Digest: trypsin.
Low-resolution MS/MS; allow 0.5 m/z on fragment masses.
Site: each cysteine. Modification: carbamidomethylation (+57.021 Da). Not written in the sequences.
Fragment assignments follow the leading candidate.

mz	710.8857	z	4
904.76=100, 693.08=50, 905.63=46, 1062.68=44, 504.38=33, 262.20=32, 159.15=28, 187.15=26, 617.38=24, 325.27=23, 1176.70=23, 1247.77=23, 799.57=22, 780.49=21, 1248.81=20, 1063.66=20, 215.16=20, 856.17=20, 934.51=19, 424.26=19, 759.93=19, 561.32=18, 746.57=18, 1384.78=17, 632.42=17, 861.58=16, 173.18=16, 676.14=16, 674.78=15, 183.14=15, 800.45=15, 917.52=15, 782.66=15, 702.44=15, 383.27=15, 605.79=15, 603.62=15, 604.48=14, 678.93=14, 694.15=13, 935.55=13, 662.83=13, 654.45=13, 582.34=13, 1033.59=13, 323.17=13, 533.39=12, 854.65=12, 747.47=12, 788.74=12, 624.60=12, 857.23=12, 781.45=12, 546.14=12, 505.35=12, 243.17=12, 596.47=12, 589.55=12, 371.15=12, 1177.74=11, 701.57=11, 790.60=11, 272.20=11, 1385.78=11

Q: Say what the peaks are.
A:
mz,ion
262.20,y(2) +SR
504.38,y(4) +IE
617.38,y(5) +I
780.49,y(6) +Y
1062.68,y(9) +PGK
1176.70,y(10) +N
1247.77,y(11) +A
624.60,y(11)++
1384.78,y(12) +H
693.08,y(12)++
799.57,y(14)++ +NV
856.17,y(15)++ +I
904.76,y(16)++ +P
603.62,y(16)+++
215.16,b(2) +LT
934.51,b(7)
1033.59,b(8) +V
790.60,y(14)-H2O++
383.27,b(3)-H2O
917.52,b(7)-NH3
187.15,a(2)
159.15,immonium W
505.35,y(4) iso1
781.45,y(6) iso1
935.55,b(7) iso1
1063.66,y(9) iso1
1177.74,y(10) iso1
1248.81,y(11) iso1
1385.78,y(12) iso1

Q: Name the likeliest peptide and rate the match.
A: LTWYKNQVPINVHANPGKYIIESR
Conf.: 99%
Alternatives: none found

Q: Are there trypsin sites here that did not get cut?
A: Missed after K5 and K18; count 2.

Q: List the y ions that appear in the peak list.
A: y2, y4, y5, y6, y9, y10, y11, y12, y14, y15 and y16.

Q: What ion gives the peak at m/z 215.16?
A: The peak at m/z 215.16 comes from b(2), that is, the first 2 residues (LT), charge 1+.